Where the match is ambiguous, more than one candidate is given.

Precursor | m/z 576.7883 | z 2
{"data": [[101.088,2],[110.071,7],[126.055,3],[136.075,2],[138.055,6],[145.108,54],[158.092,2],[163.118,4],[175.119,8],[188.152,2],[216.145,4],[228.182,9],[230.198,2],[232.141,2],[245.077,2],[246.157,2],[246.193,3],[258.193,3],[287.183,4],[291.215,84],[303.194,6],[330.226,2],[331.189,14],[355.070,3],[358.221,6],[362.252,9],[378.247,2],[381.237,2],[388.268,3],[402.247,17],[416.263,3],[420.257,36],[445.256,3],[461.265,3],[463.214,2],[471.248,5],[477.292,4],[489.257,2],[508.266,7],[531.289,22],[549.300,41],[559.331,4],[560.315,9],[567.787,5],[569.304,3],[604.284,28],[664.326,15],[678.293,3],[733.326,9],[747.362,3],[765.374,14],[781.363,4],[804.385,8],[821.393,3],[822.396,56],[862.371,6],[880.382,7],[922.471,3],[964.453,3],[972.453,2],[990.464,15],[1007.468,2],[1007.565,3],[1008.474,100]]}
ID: [iTRAQ4plex]-WGTDEEK[iTRAQ4plex] [90%]
Monoisotopic mass: 1151.5702 Da; Share of listed intensity explained: 61%; Bond coverage: 6 of 6; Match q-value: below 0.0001; Taxon: Mus musculus; Order not shown by the fragments: none
Ion assignments:
291.215  y(1)+
420.257  y(2)+
549.300  y(3)+
664.326  y(4)+
765.374  y(5)+
822.396  y(6)+
331.189  b(1)+
489.257  b(3)+
604.284  b(4)+
733.326  b(5)+
862.371  b(6)+
402.247  y(2)-H2O+
531.289  y(3)-H2O+
747.362  y(5)-H2O+
804.385  y(6)-H2O+
471.248  b(3)-H2O+
303.194  a(1)+
461.265  a(3)+
567.787  prec-H2O++
245.077  internal-DE
145.108  cleaved tag

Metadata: This sample is of Mus musculus origin. Experimental condition: material: sperm; itraq mix: Cmtm4 knockout and wild type. Digest: trypsin. Acquisition instrument: Q Exactive.